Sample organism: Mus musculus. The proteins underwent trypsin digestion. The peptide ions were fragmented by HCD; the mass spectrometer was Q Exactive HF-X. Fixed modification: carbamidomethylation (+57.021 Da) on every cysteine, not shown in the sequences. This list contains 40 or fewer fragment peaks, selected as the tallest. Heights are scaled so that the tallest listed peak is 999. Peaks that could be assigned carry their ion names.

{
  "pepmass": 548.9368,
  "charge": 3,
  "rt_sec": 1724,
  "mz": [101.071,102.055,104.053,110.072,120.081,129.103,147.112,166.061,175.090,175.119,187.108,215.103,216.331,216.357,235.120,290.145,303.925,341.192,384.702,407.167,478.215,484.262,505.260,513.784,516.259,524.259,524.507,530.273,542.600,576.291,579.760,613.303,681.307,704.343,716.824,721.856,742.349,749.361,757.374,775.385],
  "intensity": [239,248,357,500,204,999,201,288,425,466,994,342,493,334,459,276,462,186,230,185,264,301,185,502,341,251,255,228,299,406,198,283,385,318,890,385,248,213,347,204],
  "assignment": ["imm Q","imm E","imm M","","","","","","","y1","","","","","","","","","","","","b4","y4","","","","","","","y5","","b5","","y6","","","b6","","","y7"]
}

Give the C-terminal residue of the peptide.
R (arginine).

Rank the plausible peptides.
RQAQEEQAQAMQAR
Confidence: almost certain

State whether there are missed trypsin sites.
Missed cleavages: 1; C-terminal to R1.

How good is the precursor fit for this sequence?
m/z calculated: 548.9339. Resulting error: +5.3 ppm.